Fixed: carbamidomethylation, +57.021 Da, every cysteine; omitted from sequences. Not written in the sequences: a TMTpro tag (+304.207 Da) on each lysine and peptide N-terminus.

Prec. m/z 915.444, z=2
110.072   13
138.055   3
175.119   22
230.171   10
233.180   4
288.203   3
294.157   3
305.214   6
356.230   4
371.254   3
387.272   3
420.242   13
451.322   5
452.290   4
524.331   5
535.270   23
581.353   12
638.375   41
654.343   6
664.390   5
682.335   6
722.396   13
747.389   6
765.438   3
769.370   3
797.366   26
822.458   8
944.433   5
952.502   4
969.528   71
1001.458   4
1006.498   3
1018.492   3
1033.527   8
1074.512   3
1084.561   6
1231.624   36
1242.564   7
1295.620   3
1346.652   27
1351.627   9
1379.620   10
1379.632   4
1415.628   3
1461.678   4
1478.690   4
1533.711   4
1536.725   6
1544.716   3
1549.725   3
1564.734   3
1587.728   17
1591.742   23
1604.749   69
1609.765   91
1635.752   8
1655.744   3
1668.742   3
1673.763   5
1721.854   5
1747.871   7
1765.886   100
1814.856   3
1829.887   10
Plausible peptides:
  DDFDFGTM(ox)GHVIR - very strong
Explained intensity: 42% | Bond coverage: 11 of 12 | From protein: NAD(P) transhydrogenase, mitochondrial (NNT, Q13423) | Taxon: Homo sapiens | Observed mass: 1828.873 Da
Matched peaks:
m/z 175.12: y1
m/z 288.20: y2
m/z 387.27: y3
m/z 524.33: y4
m/z 581.35: y5
m/z 1033.53: y9
m/z 1295.62: y11
m/z 420.24: b1
m/z 535.27: b2
m/z 682.34: b3
m/z 797.37: b4
m/z 944.43: b5
m/z 1001.46: b6
m/z 664.39: y6-CH4SO
m/z 765.44: y7-CH4SO
m/z 822.46: y8-CH4SO
m/z 969.53: y9-CH4SO
m/z 1084.56: y10-CH4SO
m/z 1231.62: y11-CH4SO
m/z 1346.65: y12-CH4SO
m/z 1242.56: b9-CH4SO
m/z 1379.62: b10-CH4SO
m/z 1478.69: b11-CH4SO
m/z 654.34: a3
m/z 769.37: a4
m/z 1829.89: parent
m/z 110.07: H immonium
m/z 305.21: whole tag

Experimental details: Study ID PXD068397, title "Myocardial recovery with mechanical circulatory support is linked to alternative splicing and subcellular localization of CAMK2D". Derived from Homo sapiens. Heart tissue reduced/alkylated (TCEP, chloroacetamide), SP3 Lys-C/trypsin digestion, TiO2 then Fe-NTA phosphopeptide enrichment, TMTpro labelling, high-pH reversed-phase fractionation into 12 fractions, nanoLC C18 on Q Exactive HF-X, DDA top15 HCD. Proteolytic enzyme: trypsin. Acquisition instrument: Q Exactive HF-X. Fragment m/z values are singly charged equivalents where a charge could be assigned, and as recorded otherwise.